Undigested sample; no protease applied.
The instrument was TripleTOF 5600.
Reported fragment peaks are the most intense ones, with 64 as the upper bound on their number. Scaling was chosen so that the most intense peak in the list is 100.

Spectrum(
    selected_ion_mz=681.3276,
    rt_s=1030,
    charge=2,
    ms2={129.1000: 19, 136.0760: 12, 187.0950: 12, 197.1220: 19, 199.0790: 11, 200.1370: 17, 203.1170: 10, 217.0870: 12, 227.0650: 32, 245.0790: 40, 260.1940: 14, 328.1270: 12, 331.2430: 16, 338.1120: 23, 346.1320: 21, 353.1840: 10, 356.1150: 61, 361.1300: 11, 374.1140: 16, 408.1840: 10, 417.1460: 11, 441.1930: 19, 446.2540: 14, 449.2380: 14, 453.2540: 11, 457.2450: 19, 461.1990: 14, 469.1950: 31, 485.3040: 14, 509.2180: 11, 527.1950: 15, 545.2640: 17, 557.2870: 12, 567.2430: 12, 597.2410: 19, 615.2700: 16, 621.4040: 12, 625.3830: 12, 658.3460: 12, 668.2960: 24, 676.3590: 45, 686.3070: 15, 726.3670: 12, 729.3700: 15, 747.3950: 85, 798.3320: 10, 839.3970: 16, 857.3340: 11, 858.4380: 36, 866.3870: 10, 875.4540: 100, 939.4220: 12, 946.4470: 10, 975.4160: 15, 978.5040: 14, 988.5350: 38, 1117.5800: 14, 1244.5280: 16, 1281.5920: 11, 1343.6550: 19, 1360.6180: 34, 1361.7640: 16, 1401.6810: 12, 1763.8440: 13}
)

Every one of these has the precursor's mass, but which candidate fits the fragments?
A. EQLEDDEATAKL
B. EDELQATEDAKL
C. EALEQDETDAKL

B
Looking at matched b and y ions, we get 4 for A, 12 for B and 5 for C.

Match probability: 99%
Fragment matches: {"875.4540": "y8", "747.3950": "y7", "356.1150": "b3-H2O", "676.3590": "y6", "245.0790": "b2", "988.5350": "y9", "858.4380": "y8-NH3", "227.0650": "b2-H2O", "469.1950": "b4-H2O", "668.2960": "b6-H2O", "346.1320": "a3", "200.1370": "int AK", "374.1140": "b3", "615.2700": "b5", "331.2430": "y3", "729.3700": "y7-H2O", "686.3070": "b6", "260.1940": "y2", "1117.5800": "y10", "446.2540": "y4", "217.0870": "a2", "658.3460": "y6-H2O", "557.2870": "y5-H2O"}